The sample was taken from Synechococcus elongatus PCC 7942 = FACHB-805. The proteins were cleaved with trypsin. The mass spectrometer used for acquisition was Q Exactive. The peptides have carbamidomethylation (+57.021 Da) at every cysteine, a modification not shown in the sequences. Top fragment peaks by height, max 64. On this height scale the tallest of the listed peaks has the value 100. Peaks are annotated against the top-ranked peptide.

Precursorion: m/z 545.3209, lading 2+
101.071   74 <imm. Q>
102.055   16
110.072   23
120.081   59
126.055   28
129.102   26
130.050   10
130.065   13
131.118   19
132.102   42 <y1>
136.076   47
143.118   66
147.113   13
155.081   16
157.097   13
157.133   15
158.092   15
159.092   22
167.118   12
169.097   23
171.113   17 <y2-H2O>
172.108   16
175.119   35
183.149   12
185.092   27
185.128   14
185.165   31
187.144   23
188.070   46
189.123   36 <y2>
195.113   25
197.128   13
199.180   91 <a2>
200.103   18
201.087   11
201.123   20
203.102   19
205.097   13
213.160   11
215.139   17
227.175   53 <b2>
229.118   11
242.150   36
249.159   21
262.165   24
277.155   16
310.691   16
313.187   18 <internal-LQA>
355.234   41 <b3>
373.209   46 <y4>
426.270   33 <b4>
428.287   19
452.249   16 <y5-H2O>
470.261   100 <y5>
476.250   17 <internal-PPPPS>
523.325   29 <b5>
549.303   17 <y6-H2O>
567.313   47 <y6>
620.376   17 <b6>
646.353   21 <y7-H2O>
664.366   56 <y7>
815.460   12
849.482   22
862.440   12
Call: ILQAPPPPSGI, 0.99
PTMs: none; Formula: C51H84N12O14; Calculated mass: 1088.6230 Da; Matched intensity: 44%; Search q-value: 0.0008; Cleavage: one end was not made by the enzyme